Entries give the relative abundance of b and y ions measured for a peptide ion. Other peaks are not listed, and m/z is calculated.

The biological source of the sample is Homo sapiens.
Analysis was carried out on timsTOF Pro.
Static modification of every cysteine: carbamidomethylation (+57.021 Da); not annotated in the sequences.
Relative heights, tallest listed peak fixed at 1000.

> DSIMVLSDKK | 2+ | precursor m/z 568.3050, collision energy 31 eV
316.150	594 b3
447.191	804 b4
546.259	159 b5
590.351	1000 y5
659.343	920 b6
689.419	630 y6
820.460	920 y7
933.544	971 y8

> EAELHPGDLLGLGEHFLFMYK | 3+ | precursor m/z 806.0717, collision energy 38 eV
310.176	1000 y2
330.130	909 b3
441.217	339 y3
493.252	733 y7^2
566.785	636 b11^2
580.273	491 b5
586.284	715 y9^2
642.826	552 y10^2
671.337	655 y11^2
701.369	903 y5
784.421	497 y13^2
784.889	509 b15^2
848.438	382 y6
849.374	576 b8
914.965	497 b17^2
918.971	533 y16^2
962.458	400 b9
985.496	709 y7
987.501	412 y17^2
988.499	806 b18^2
1044.043	552 y18^2
1054.020	321 b19^2
1075.542	55 b10
1114.539	382 y8
1132.563	636 b11
1135.551	200 b20^2
1144.083	751 y20^2
1171.560	333 y9
1245.647	485 b12
1302.669	218 b13
1341.666	309 y11

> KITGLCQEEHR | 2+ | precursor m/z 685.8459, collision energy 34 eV
312.178	683 y2
570.263	192 y4
858.352	1000 y6
971.436	115 y7
1028.458	740 y8
1129.505	548 y9
1196.573	808 b10
1242.590	567 y10

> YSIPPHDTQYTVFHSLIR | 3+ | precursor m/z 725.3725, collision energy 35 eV
386.727	657 y6^2
401.287	547 y3
486.785	1000 y8^2
488.319	847 y4
568.317	372 y9^2
625.378	540 y5
652.301	533 b11^2
740.383	854 y12^2
772.446	219 y6
857.439	752 y14^2
871.515	533 y7
905.965	350 y15^2
962.507	182 y16^2
972.562	643 y8
1000.499	759 b17^2
1039.484	474 b9
1135.626	730 y9
1303.595	146 b11

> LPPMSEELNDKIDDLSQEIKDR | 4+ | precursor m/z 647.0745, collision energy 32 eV
418.241	862 y3
494.775	878 y8^2
526.269	553 b5
531.325	610 y4
609.802	602 y10^2
660.367	610 y5
784.355	439 b7
788.426	748 y6
799.374	699 b14^2
844.926	911 y14^2
875.458	463 y7
988.542	667 y8
1011.482	342 b9
1030.511	561 y17^2
1074.027	577 y18^2
1103.569	398 y9
1139.547	1000 y19^2

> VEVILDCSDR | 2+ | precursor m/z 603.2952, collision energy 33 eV
229.118	708 b2
328.187	585 b3
441.271	503 b4
537.209	605 y4
652.236	551 y5
765.320	701 y6
878.404	1000 y7
977.472	735 y8
1106.515	306 y9

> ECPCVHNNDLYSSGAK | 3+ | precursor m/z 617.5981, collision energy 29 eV
275.171	473 y3
290.081	276 b2
306.653	261 y6^2
362.203	301 y4
449.235	208 y5
534.751	354 y10^2
603.281	233 y11^2
612.299	134 y6
646.232	167 b5
652.815	167 y12^2
725.383	438 y7
732.830	471 y13^2
781.357	1000 y14^2
783.291	256 b6
840.410	238 y8
861.372	263 y15^2
954.453	299 y9
1068.496	253 y10
1205.555	165 y11
1304.623	104 y12

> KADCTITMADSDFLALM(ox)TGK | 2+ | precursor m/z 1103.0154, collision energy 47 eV
452.217	578 y4
475.197	427 b4
565.301	109 y5
576.245	609 b5
636.339	208 y6
689.329	339 b6
790.376	1000 b7
921.417	141 b8
992.454	448 b9
1098.550	604 y10
1213.577	47 y11
1284.614	208 y12

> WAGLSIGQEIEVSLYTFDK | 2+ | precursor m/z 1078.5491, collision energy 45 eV
428.229	743 b4
628.345	611 b6
673.319	655 y5
685.367	743 b7
786.403	1000 y6
813.425	832 b8
873.435	752 y7
1471.731	416 y12
1646.842	80 b15

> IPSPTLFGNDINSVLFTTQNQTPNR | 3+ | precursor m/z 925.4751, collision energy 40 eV
298.176	200 b3
386.215	451 y3
479.739	390 y8^2
487.262	529 y4
496.277	420 b5
603.797	1000 y10^2
609.361	288 b6
615.321	217 y5
660.339	353 y11^2
729.364	471 y6
753.389	366 y13^2
756.429	186 b7
810.410	309 y14^2
813.451	380 b8
857.422	254 y7
924.466	525 y16^2
927.493	342 b9
958.470	322 y8
1042.520	234 b10
1059.518	488 y9
1155.604	190 b11
1206.586	298 y10
1282.641	159 y23^2
1319.670	325 y11
1356.679	288 b13
1455.748	207 b14
1505.771	159 y13

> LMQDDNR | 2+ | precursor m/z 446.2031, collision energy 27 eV
289.162	973 y2
404.189	911 y3
519.216	723 y4
647.274	732 y5
778.315	1000 y6

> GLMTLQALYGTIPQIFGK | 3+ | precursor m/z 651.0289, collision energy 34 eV
302.153	588 b3
351.203	791 y3
464.287	1000 y4
562.311	628 y10^2
592.345	493 y5
644.344	595 b6
689.398	959 y6
715.381	865 b7
802.482	608 y7
828.465	933 b8
903.530	581 y8
960.551	236 y9
1123.615	439 y10

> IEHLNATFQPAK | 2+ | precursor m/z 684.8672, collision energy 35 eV
315.203	497 y3
380.193	1000 b3
493.277	884 b4
607.320	464 b5
691.377	448 y6
762.414	193 y7
779.405	547 b7
876.457	409 y8
926.473	437 b8
989.541	619 y9

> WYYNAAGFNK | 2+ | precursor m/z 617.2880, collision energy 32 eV
261.156	1000 y2
350.150	859 b2
408.224	437 y3
465.246	370 y4
513.213	622 b3
536.283	881 y5
607.320	874 y6
721.363	645 y7
769.330	637 b6
884.426	296 y8
1047.489	615 y9